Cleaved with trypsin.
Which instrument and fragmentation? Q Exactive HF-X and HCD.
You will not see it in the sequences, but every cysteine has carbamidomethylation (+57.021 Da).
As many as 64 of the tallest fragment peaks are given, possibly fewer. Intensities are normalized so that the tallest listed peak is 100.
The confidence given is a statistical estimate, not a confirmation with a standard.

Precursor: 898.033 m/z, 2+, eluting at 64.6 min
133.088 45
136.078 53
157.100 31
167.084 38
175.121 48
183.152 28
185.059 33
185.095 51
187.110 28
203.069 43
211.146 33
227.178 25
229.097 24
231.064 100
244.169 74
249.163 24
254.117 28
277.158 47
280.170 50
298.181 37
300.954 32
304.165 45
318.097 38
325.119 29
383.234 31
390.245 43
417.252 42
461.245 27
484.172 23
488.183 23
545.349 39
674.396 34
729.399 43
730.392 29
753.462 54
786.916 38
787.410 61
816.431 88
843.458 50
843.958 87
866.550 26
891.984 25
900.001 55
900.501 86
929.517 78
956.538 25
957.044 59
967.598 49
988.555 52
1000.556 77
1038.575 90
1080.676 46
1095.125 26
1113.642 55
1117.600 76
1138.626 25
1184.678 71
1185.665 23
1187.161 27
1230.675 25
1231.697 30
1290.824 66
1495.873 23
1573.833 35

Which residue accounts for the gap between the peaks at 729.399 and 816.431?
Gap: 87.032 | Match: serine (S) | Residue mass: 87.032

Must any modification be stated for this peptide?
Nope.

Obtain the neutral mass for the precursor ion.
By the relation M = (m/z − 1.00728) × 2, M is 1794.051 Da.

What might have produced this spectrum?
SVLPTIALAISPLADSAR (confidence 99%)

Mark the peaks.
175.121 y1+ | 187.110 b2+ | 729.399 y7+ | 816.431 y8+ | 866.550 b9+ | 929.517 y9+ | 1000.556 y10+ | 1113.642 y11+ | 1184.678 y12+ | 1495.873 y15+

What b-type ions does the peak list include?
b2 and b9.